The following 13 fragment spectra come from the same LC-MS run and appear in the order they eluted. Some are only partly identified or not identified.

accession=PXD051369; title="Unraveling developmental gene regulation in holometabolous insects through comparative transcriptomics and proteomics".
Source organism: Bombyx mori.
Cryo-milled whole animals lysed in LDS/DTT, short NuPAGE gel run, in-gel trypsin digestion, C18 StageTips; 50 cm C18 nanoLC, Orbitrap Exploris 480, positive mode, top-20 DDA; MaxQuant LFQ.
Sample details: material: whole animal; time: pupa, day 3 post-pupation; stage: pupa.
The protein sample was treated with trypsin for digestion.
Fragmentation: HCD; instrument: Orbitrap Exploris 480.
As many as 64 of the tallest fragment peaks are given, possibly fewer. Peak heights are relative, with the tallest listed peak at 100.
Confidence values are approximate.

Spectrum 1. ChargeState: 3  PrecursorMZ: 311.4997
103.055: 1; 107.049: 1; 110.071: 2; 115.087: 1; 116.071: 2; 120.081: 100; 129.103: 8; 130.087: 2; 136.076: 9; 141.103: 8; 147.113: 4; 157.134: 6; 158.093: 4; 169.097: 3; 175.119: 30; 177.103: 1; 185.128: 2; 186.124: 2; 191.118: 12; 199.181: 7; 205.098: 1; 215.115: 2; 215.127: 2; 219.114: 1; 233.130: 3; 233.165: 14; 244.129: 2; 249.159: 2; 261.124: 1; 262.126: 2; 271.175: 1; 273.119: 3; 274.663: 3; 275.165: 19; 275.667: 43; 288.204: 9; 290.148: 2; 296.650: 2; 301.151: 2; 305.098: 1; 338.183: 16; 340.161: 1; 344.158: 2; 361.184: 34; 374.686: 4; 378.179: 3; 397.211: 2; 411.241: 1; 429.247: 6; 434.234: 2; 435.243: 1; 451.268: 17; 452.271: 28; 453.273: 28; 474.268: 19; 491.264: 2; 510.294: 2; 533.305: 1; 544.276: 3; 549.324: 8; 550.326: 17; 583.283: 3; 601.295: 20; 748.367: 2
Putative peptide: LAFGDGKD(-h2o)K
Est. probability: 75%
Peak labels: immonium F at 120.081 | y(1)-H2O at 129.103 | y(1)-NH3 at 130.087 | y(1) at 147.113 | a(2) at 157.134 | b(2) at 185.128 | y(4)++ at 215.127 | y(2) at 244.129 | y(6)++ at 301.151 | y(7)++ at 374.686 | y(4) at 429.247 | y(5) at 544.276 | y(6)-H2O at 583.283 | y(6) at 601.295 | y(7) at 748.367

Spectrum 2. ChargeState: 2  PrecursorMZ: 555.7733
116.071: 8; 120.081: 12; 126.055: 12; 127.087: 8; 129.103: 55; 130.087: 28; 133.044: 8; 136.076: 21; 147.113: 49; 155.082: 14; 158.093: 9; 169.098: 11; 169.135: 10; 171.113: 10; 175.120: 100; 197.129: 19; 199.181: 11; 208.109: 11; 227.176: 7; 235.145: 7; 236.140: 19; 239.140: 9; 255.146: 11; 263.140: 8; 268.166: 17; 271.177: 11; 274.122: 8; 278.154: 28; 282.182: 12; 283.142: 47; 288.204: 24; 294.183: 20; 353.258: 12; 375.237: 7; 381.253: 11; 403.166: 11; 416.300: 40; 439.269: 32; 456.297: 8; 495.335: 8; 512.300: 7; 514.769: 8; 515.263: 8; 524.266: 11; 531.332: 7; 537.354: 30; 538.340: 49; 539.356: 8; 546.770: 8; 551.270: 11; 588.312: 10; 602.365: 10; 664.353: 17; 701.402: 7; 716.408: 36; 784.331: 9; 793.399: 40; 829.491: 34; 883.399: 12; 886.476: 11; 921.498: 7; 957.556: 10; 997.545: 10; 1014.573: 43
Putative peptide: (ac)-M(ox)KELC(cam)IMK
Est. probability: 90%
Peak labels: y(1)-H2O at 129.103 | y(1)-NH3 at 130.087 | immonium C(cam) at 133.044 | y(1) at 147.113 | y(2) at 278.154 | precursor-H2O++ at 546.770 | y(4) at 551.270 | y(5) at 664.353 | y(6) at 793.399 | y(7) at 921.498

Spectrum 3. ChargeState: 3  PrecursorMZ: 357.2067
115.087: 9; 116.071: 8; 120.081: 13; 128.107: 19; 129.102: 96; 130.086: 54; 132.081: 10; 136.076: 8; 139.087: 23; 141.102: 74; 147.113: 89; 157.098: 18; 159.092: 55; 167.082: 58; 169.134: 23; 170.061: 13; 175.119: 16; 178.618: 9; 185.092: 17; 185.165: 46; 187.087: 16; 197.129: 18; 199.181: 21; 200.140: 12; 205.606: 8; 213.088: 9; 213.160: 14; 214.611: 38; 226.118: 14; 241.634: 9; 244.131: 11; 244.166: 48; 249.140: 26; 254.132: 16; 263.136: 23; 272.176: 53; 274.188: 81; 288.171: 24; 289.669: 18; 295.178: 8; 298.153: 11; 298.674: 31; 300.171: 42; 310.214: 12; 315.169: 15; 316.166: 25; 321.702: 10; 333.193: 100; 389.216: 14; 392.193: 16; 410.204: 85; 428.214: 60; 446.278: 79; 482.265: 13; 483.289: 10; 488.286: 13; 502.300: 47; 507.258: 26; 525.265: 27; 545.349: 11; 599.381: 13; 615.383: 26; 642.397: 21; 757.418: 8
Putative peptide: (ac)-AAKDPVLWK
Est. probability: 90%
Peak labels: y(1)-H2O at 129.102 | y(1)-NH3 at 130.086 | y(1) at 147.113 | b(3)++ at 157.098 | immonium W at 159.092 | b(2)-H2O at 167.082 | internal PV-CO at 169.134 | b(2) at 185.092 | internal VL-CO at 185.165 | internal PV at 197.129 | internal AK at 200.140 | b(4)-H2O++ at 205.606 | internal DP at 213.088 | internal VL at 213.160 | b(4)++ at 214.611 | internal KD at 244.131 | b(5)-H2O++ at 254.132 | b(5)++ at 263.136 | internal LW-CO at 272.176 | b(3)-H2O at 295.178 | internal LW at 300.171 | internal PVL at 310.214 | internal AKD at 315.169 | y(2)-NH3 at 316.166 | y(5)++ at 321.702 | y(2) at 333.193 | b(4)-H2O at 410.204 | b(4) at 428.214 | y(3) at 446.278 | b(5)-H2O at 507.258 | b(5) at 525.265 | y(4) at 545.349 | y(5) at 642.397 | y(6) at 757.418

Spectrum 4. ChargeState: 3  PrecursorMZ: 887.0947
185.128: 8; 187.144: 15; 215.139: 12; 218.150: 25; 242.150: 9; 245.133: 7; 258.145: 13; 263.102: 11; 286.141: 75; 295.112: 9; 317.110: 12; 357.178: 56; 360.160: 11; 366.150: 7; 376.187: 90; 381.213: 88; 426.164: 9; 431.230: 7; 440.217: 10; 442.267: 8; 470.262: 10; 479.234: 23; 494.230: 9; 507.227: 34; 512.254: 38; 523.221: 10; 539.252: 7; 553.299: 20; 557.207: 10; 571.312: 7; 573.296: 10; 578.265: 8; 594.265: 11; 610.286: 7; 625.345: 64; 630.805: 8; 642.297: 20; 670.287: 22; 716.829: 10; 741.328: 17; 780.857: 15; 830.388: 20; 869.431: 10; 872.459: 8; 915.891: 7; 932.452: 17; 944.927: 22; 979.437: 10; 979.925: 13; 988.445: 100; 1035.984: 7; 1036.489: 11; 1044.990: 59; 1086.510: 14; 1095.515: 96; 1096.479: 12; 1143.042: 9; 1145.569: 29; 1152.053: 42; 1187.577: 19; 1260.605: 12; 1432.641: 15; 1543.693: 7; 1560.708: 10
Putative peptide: DGLALTLSNDVQGDDGRPAYGD(-h2o)GKDK
Est. probability: 20%
Not ruled out: DGLALTLSNDVQGDDGRPAYGDGKD(-h2o)K 20%
These differ only in where the modification sits.
Peak labels, assuming the first: internal LA at 185.128 | internal LT-CO at 187.144 | internal LT at 215.139 | internal GLA at 242.150 | a(3) at 258.145 | b(3) at 286.141 | internal SND at 317.110 | b(4) at 357.178 | a(5) at 442.267 | b(5) at 470.262 | b(6)-H2O at 553.299 | b(6) at 571.312 | y(11)++ at 573.296 | y(12)++ at 630.805 | y(14)++ at 716.829 | y(15)++ at 780.857 | y(16)++ at 830.388 | y(9) at 932.452 | y(18)++ at 944.927 | y(19)-H2O++ at 979.437 | y(19)-NH3++ at 979.925 | y(19)++ at 988.445 | y(20)-H2O++ at 1035.984 | y(20)-NH3++ at 1036.489 | y(20)++ at 1044.990 | y(21)-H2O++ at 1086.510 | y(21)++ at 1095.515 | y(22)-H2O++ at 1143.042 | y(11) at 1145.569 | y(22)++ at 1152.053 | y(23)++ at 1187.577 | y(12) at 1260.605 | y(14) at 1432.641 | y(15)-NH3 at 1543.693 | y(15) at 1560.708

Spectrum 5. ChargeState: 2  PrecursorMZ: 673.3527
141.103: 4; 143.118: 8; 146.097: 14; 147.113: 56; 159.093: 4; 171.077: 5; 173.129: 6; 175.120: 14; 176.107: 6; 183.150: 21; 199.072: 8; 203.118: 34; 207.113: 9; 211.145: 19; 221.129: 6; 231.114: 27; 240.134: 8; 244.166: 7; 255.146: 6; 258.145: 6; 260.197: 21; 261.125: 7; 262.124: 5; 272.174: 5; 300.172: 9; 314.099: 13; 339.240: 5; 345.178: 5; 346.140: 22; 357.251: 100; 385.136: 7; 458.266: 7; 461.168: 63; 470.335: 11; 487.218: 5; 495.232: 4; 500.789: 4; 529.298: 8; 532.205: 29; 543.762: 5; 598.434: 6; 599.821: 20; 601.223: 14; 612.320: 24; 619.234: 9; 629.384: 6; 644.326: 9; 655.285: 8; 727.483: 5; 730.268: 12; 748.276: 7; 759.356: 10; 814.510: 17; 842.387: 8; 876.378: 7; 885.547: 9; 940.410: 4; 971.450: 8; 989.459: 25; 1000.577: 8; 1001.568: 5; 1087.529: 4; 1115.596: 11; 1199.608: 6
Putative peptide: (+26)-FGDDASEKIPLK
Est. probability: 70%
Peak labels: a(1) at 146.097 | y(1) at 147.113 | internal IP-CO at 183.150 | a(2) at 203.118 | internal IP at 211.145 | b(2) at 231.114 | internal EK-H2O at 240.134 | internal EK at 258.145 | y(2) at 260.197 | y(3)-H2O at 339.240 | internal SEK at 345.178 | b(3) at 346.140 | y(3) at 357.251 | b(4) at 461.168 | y(4) at 470.335 | b(9)++ at 495.232 | y(9)++ at 500.789 | b(5) at 532.205 | b(10)++ at 543.762 | y(5) at 598.434 | b(6)-H2O at 601.223 | b(6) at 619.234 | y(6) at 727.483 | b(7)-H2O at 730.268 | b(7) at 748.276 | y(7) at 814.510 | b(8) at 876.378 | y(8) at 885.547 | b(9)-H2O at 971.450 | b(9) at 989.459 | y(9) at 1000.577 | y(10) at 1115.596 | b(11) at 1199.608

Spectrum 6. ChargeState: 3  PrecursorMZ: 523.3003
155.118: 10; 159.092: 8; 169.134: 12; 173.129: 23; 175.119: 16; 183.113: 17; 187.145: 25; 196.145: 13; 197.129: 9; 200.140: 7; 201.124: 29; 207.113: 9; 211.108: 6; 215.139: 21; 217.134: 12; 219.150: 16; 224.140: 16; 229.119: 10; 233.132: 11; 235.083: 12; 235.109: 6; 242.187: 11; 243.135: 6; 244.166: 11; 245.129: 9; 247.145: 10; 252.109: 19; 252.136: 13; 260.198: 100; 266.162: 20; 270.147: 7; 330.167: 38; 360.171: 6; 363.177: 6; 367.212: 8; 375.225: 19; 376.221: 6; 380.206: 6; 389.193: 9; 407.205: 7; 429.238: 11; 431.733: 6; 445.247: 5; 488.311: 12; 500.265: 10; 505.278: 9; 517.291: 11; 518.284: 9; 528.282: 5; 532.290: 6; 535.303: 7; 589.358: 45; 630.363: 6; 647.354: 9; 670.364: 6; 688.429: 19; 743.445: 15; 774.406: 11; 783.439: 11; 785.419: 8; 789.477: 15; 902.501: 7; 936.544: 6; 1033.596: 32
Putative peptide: (ac)-LNHKPFTVTIDIK
Est. probability: 80%
Peak labels: y(2)-H2O at 242.187 | b(2)-H2O at 252.136 | y(2) at 260.198 | b(2) at 270.147 | internal TID at 330.167 | y(3) at 375.225 | internal NHK at 380.206 | b(3)-H2O at 389.193 | b(3) at 407.205 | internal VTID at 429.238 | b(7)-H2O++ at 431.733 | internal PFTV at 445.247 | y(4) at 488.311 | b(9)-NH3++ at 532.290 | b(4) at 535.303 | y(5) at 589.358 | y(6) at 688.429 | y(7) at 789.477 | y(8) at 936.544 | y(9) at 1033.596

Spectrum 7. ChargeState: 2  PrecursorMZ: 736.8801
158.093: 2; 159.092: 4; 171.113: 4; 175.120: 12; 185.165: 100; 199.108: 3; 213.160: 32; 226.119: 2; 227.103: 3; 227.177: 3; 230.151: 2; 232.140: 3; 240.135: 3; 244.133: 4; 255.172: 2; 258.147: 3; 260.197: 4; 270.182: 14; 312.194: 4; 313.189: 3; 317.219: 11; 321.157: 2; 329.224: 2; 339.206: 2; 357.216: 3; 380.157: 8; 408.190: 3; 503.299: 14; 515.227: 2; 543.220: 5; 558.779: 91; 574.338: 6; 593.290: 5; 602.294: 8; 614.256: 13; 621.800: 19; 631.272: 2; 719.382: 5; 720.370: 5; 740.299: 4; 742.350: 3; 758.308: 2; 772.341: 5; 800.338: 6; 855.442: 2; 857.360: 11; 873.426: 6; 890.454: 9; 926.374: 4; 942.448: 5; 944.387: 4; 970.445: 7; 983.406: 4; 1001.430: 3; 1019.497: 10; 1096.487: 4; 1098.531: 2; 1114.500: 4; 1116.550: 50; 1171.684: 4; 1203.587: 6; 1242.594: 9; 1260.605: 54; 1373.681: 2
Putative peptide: VIGSPEH(ox)YAWGIK
Est. probability: 60%
Peak labels: immonium W at 159.092 | internal IG at 171.113 | a(2) at 185.165 | internal PE-CO at 199.108 | b(2) at 213.160 | internal PE at 227.103 | internal IGS-H2O at 240.135 | internal IGS at 258.147 | y(2) at 260.197 | b(3) at 270.182 | y(3) at 317.219 | b(4)-H2O at 339.206 | b(4) at 357.216 | internal PEH(ox) at 380.157 | y(4) at 503.299 | internal PEH(ox)Y at 543.220 | y(9)++ at 558.779 | y(5) at 574.338 | y(10)-H2O++ at 593.290 | y(10)++ at 602.294 | internal PEH(ox)YA at 614.256 | y(11)-H2O++ at 621.800 | y(6)-NH3 at 720.370 | internal PEH(ox)YAW at 800.338 | y(7)-NH3 at 873.426 | y(7) at 890.454 | y(8) at 1019.497 | y(9)-H2O at 1098.531 | y(9) at 1116.550 | y(10) at 1203.587 | y(11)-H2O at 1242.594 | y(11) at 1260.605 | y(12) at 1373.681

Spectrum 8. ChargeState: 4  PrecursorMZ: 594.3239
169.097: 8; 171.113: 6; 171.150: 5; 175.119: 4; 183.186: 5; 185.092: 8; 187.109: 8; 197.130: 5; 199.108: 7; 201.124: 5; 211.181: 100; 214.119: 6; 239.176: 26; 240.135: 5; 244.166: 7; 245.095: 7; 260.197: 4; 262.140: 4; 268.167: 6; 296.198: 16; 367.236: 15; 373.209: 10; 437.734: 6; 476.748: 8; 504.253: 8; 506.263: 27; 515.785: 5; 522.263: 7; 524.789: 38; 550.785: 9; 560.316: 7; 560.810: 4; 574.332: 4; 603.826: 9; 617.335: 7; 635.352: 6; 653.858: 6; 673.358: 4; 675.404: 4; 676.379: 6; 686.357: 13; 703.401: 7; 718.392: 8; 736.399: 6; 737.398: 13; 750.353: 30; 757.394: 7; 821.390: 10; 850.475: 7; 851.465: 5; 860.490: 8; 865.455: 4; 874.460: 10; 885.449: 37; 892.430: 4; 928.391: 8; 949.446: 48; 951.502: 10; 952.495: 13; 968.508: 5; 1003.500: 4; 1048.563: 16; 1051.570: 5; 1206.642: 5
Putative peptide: (ac)-LQHTITFSVVSAPTFTTKPEK
Est. probability: 75%
Peak labels: y(3)++ at 187.109 | y(3) at 373.209 | b(8)-H2O++ at 476.748 | b(4)-H2O at 504.253 | y(9)-H2O++ at 515.785 | b(4) at 522.263 | y(9)++ at 524.789 | y(10)++ at 560.316 | y(11)++ at 603.826 | b(5)-H2O at 617.335 | b(5) at 635.352 | y(6) at 703.401 | b(6)-H2O at 718.392 | b(6) at 736.399 | y(14)-H2O++ at 737.398 | y(7) at 850.475 | b(7)-H2O at 865.455 | b(8)-H2O at 952.495 | y(9) at 1048.563 | b(9)-H2O at 1051.570 | y(11) at 1206.642

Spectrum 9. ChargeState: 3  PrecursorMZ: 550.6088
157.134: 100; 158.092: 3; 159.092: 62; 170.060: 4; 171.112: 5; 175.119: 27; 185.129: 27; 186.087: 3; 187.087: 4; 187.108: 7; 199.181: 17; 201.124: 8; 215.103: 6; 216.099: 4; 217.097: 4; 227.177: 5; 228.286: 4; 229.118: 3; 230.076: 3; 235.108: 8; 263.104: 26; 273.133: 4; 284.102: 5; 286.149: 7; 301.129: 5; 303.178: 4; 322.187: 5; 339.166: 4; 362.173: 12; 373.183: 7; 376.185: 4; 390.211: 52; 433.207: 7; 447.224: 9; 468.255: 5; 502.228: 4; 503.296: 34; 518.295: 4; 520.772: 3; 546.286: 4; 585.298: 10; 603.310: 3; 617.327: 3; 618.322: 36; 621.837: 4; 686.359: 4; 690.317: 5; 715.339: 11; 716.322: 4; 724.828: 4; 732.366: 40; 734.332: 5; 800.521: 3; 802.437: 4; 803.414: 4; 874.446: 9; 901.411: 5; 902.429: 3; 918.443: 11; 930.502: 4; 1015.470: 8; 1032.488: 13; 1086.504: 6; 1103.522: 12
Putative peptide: AIFDVANWNDISQR isolated at M+1
Est. probability: 99%
Peak labels: a(2) at 157.134 | y(1)-NH3 at 158.092 | immonium W at 159.092 | internal VA at 171.112 | y(1) at 175.119 | b(2) at 185.129 | internal AN at 186.087 | internal DV-CO at 187.108 | internal IS at 201.124 | internal DV at 215.103 | internal SQ at 216.099 | internal DI at 229.118 | internal ND at 230.076 | internal FD-CO at 235.108 | internal FD at 263.104 | internal NW-CO at 273.133 | y(2)-NH3 at 286.149 | internal NW at 301.129 | y(2) at 303.178 | internal FDV at 362.173 | y(3)-NH3 at 373.183 | internal IFD at 376.185 | y(3) at 390.211 | internal FDVA at 433.207 | b(4) at 447.224 | y(4) at 503.296 | a(5) at 518.295 | b(5) at 546.286 | b(6) at 617.327 | y(5) at 618.322 | y(6)-NH3 at 715.339 | y(6) at 732.366 | y(7)-NH3 at 901.411 | y(7) at 918.443 | y(8)-NH3 at 1015.470 | y(8) at 1032.488 | y(9)-NH3 at 1086.504 | y(9) at 1103.522

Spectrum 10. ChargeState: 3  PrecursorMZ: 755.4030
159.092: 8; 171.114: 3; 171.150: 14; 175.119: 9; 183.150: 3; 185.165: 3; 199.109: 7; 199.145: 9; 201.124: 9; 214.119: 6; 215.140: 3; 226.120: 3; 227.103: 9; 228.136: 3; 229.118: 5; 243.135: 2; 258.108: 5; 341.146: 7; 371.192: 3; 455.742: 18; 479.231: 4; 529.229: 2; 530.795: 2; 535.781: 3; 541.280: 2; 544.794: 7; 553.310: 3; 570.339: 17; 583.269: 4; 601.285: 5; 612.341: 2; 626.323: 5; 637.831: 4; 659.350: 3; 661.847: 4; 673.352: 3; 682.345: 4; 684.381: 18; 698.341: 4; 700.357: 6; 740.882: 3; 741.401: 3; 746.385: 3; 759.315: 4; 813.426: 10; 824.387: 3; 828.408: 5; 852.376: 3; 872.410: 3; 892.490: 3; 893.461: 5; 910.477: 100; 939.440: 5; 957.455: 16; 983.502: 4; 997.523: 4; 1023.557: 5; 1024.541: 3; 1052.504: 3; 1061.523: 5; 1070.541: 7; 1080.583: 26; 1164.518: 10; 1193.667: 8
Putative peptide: VVTEN(deam)GVQEILGLPENPAQVR isolated at M+1
Est. probability: 90%
Peak labels: internal LG at 171.114 | a(2) at 171.150 | y(1) at 175.119 | internal PE-CO at 199.109 | b(2) at 199.145 | internal VT at 201.124 | internal EI-CO at 215.140 | internal PE at 227.103 | internal VQ at 228.136 | internal EI at 243.135 | internal QE at 258.108 | internal PEN at 341.146 | internal QEI at 371.192 | y(8)++ at 455.742 | y(5)-NH3 at 553.310 | y(5) at 570.339 | b(6)-H2O at 583.269 | b(6) at 601.285 | b(7)-H2O at 682.345 | y(6) at 684.381 | b(7) at 700.357 | y(7) at 813.426 | b(8) at 828.408 | y(8) at 910.477 | b(9)-H2O at 939.440 | b(9) at 957.455 | y(9) at 1023.557 | b(10) at 1070.541 | y(10) at 1080.583 | y(11) at 1193.667

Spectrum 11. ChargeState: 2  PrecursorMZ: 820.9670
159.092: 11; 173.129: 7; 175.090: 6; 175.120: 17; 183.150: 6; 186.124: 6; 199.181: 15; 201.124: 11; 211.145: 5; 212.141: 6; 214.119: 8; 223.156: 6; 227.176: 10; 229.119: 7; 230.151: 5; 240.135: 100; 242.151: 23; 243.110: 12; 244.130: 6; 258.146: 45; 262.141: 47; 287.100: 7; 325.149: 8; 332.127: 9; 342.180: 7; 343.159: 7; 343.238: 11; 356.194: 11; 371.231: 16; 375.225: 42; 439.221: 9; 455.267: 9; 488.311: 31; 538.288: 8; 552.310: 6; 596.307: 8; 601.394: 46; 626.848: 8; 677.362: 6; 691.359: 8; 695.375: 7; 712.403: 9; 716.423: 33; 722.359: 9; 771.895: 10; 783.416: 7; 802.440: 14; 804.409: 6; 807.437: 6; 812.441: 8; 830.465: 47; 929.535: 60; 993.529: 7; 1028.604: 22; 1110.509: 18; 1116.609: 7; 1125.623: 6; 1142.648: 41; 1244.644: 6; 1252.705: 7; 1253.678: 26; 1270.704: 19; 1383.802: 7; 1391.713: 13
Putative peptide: GSIIQNVVNN(deam)LIIDK
Est. probability: 98%
Peak labels: internal SI-CO at 173.129 | internal NV-CO at 186.124 | internal II-CO at 199.181 | internal SI at 201.124 | internal NV at 214.119 | internal II at 227.176 | internal N(deam)L at 229.119 | a(3) at 230.151 | b(3)-H2O at 240.135 | internal IQ at 242.151 | internal QN at 243.110 | y(2)-H2O at 244.130 | b(3) at 258.146 | y(2) at 262.141 | internal QNV at 342.180 | a(4) at 343.238 | internal IQN at 356.194 | b(4) at 371.231 | y(3) at 375.225 | y(4) at 488.311 | b(6)-NH3 at 596.307 | y(5) at 601.394 | y(11)-H2O++ at 626.848 | b(7)-NH3 at 695.375 | b(7) at 712.403 | y(6) at 716.423 | y(7) at 830.465 | y(8) at 929.535 | y(9) at 1028.604 | y(10)-NH3 at 1125.623 | y(10) at 1142.648 | y(11)-H2O at 1252.705 | y(11)-NH3 at 1253.678 | y(11) at 1270.704 | y(12) at 1383.802

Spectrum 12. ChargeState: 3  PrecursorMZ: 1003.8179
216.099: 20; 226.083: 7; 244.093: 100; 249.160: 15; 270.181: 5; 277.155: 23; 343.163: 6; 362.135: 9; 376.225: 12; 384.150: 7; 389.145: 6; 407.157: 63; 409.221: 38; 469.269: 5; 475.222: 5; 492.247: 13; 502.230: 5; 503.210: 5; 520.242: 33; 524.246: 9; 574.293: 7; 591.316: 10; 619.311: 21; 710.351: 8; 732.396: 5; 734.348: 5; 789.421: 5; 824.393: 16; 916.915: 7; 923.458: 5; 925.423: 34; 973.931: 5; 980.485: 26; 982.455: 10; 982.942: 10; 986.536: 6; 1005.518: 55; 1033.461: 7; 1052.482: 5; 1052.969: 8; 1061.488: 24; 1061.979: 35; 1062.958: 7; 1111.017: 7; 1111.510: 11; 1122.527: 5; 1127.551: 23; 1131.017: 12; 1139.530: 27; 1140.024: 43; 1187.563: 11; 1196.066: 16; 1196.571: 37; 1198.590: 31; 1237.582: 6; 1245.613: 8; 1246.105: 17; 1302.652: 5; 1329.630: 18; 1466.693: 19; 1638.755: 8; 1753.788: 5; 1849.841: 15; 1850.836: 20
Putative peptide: N(deam)QYLVLGVGTNPNGDHMAFGVNSVDSFR
Est. probability: 70%
Not ruled out: NQ(deam)YLVLGVGTNPNGDHMAFGVNSVDSFR 15%
These differ only in where the modification sits.
Peak labels, assuming the first: a(2) at 216.099 | b(2)-H2O at 226.083 | b(2) at 244.093 | internal YL-CO at 249.160 | internal VLG at 270.181 | internal YL at 277.155 | internal YLV at 376.225 | b(3)-H2O at 389.145 | b(3) at 407.157 | y(3) at 409.221 | a(4) at 492.247 | b(4)-H2O at 502.230 | b(4)-NH3 at 503.210 | b(4) at 520.242 | y(4) at 524.246 | a(5) at 591.316 | b(5) at 619.311 | y(6) at 710.351 | b(6) at 732.396 | b(7) at 789.421 | y(7) at 824.393 | y(17)-NH3++ at 916.915 | y(8) at 923.458 | y(17)++ at 925.423 | y(18)-NH3++ at 973.931 | y(9) at 980.485 | y(18)++ at 982.455 | y(20)-H2O++ at 1052.482 | y(20)-NH3++ at 1052.969 | y(20)++ at 1061.488 | y(21)++ at 1111.017 | y(21)++ iso1 at 1111.510 | y(10) at 1127.551 | y(22)-NH3++ at 1131.017 | y(22)++ at 1139.530 | y(22)++ iso1 at 1140.024 | y(23)-NH3++ at 1187.563 | y(23)++ at 1196.066 | y(23)++ iso1 at 1196.571 | y(11) at 1198.590 | y(24)++ at 1245.613 | y(24)++ iso1 at 1246.105 | y(12) at 1329.630 | y(13) at 1466.693 | y(15) at 1638.755 | y(17) at 1849.841 | y(17) iso1 at 1850.836

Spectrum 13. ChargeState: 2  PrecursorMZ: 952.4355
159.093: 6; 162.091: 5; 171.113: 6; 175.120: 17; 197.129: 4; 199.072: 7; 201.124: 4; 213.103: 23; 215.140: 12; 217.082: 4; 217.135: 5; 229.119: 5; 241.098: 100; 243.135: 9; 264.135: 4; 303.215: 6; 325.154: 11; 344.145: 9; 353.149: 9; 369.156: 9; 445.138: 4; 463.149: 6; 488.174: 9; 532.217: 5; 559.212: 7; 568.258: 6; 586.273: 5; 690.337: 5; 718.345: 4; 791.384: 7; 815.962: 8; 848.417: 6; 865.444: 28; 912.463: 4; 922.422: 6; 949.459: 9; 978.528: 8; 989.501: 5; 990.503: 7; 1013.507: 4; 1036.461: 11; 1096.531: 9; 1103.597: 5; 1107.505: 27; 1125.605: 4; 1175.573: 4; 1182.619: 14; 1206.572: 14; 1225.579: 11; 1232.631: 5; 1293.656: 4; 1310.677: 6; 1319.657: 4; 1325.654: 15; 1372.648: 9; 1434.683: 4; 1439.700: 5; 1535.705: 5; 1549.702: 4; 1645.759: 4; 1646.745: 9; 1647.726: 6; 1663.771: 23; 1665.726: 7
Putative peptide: (ac)-SSMDMQGFIPEYLSTR
Est. probability: 85%
Peak labels: y(1) at 175.120 | b(2)-H2O at 199.072 | b(2) at 217.082 | b(4)-H2O at 445.138 | b(4) at 463.149 | y(7)-NH3 at 848.417 | y(7) at 865.444 | y(8) at 978.528 | y(9) at 1125.605 | y(10) at 1182.619 | y(11)-NH3 at 1293.656 | y(11) at 1310.677